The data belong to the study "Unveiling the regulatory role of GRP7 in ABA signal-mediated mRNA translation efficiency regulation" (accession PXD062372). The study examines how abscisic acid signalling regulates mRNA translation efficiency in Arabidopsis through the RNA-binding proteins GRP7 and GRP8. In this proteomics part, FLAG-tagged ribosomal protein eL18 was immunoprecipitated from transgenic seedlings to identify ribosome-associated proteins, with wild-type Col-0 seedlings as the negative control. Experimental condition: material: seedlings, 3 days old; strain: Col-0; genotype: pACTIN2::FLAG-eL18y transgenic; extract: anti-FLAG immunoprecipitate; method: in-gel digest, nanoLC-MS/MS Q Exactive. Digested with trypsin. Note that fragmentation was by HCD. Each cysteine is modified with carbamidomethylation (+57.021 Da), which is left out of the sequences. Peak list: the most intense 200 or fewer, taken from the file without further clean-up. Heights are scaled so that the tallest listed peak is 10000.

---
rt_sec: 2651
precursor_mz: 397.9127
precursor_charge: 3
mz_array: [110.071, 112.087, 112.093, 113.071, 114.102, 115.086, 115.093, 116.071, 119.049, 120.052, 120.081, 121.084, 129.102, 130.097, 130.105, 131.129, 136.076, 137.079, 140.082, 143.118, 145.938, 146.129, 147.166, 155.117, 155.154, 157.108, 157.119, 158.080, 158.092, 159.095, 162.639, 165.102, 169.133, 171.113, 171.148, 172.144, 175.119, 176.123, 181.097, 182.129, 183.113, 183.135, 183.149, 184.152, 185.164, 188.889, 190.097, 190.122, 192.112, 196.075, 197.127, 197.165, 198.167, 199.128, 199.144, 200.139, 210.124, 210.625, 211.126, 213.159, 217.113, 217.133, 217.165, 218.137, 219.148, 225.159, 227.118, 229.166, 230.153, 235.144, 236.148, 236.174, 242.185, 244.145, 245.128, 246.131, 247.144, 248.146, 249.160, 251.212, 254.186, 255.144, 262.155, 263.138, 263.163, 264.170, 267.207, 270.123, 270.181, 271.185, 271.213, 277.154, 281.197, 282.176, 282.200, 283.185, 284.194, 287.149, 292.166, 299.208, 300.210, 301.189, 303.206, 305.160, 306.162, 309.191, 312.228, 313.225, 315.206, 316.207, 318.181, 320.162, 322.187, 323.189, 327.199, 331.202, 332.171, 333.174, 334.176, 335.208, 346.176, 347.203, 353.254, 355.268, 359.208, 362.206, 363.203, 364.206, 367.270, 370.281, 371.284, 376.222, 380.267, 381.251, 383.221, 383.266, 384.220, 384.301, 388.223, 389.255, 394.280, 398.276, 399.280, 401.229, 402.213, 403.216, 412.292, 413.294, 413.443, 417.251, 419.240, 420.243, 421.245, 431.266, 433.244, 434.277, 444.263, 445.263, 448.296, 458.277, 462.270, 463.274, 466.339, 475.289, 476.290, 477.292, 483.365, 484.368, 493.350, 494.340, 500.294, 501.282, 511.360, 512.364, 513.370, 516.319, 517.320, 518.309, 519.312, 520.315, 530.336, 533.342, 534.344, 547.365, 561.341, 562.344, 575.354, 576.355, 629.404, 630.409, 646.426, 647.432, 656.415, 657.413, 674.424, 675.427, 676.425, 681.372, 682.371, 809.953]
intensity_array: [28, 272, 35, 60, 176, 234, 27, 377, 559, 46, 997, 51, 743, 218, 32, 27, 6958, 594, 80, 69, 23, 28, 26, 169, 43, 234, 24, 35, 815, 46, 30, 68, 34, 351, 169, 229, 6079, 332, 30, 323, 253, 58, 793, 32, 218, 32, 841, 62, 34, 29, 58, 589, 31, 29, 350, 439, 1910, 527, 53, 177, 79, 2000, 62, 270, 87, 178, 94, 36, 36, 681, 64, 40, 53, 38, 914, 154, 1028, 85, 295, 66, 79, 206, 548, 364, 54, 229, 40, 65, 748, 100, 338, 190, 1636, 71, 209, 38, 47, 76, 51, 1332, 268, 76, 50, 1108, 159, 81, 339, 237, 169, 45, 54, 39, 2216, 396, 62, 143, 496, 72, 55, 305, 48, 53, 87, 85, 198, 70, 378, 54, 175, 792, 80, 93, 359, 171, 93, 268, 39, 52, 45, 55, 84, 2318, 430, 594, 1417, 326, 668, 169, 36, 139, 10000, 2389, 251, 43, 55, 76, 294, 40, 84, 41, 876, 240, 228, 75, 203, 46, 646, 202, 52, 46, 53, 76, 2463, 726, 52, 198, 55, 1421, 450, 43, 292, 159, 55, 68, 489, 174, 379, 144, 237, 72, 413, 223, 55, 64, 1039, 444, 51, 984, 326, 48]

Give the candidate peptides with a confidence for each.
#1 KAVVIYVPFR	confident, 99%

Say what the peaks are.
175.119 [y(1)] | 322.187 [y(2)] | 419.240 [y(3)] | 210.124 [y(3)^2] | 518.309 [y(4)] | 681.372 [y(5)] | 200.139 [b(2)] | 299.208 [b(3)] | 511.360 [b(5)] | 674.424 [b(6)] | 157.108 [y(1)-18] | 158.092 [y(1)-17] | 305.160 [y(2)-17] | 401.229 [y(3)-18] | 402.213 [y(3)-17] | 500.294 [y(4)-18] | 501.282 [y(4)-17] | 182.129 [b(2)-18] | 183.113 [b(2)-17] | 281.197 [b(3)-18] | 380.267 [b(4)-18] | 381.251 [b(4)-17] | 493.350 [b(5)-18] | 656.415 [b(6)-18] | 172.144 [a(2)] | 271.213 [a(3)] | 483.365 [a(5)] | 646.426 [a(6)] | 143.118 [internal AV-28] | 169.133 [internal VP-28] | 171.113 [internal AV] | 171.148 [internal VV-28] | 185.164 [internal VI-28] | 197.127 [internal VP] | 199.144 [internal VV] | 213.159 [internal VI] | 217.133 [internal PF-28] | 235.144 [internal YV-28] | 245.128 [internal PF] | 249.160 [internal IY-28] | 263.138 [internal YV] | 270.181 [internal AVV] | 277.154 [internal IY] | 312.228 [internal VVI] | 376.222 [internal VIY] | 383.266 [internal AVVI] | 475.289 [internal VVIY] | 112.087 [imm(R-17)] | 120.081 [imm(F)] | 136.076 [imm(Y)] | 121.084 [imm(F)+i] | 137.079 [imm(Y)+i] | 159.095 [y(1)-17+i] | 176.123 [y(1)+i] | 210.625 [y(3)^2+i] | 211.126 [y(3)^2+2i] | 218.137 [internal PF-28+i] | 236.148 [internal YV-28+i] | 246.131 [internal PF+i] | 271.185 [internal AVV+i] | 282.200 [b(3)-18+i] | 300.210 [b(3)+i] | 306.162 [y(2)-17+i] | 323.189 [y(2)+i] | 403.216 [y(3)-17+i] | 420.243 [y(3)+i] | 421.245 [y(3)+2i] | 484.368 [a(5)+i] | 512.364 [b(5)+i] | 513.370 [b(5)+2i] | 519.312 [y(4)+i] | 520.315 [y(4)+2i] | 647.432 [a(6)+i] | 675.427 [b(6)+i] | 676.425 [b(6)+2i] | 682.371 [y(5)+i]

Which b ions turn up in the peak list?
b2, b3, b5 and b6.

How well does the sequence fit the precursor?
Calculation gives m/z 397.9131, hence an error of -1.1 ppm.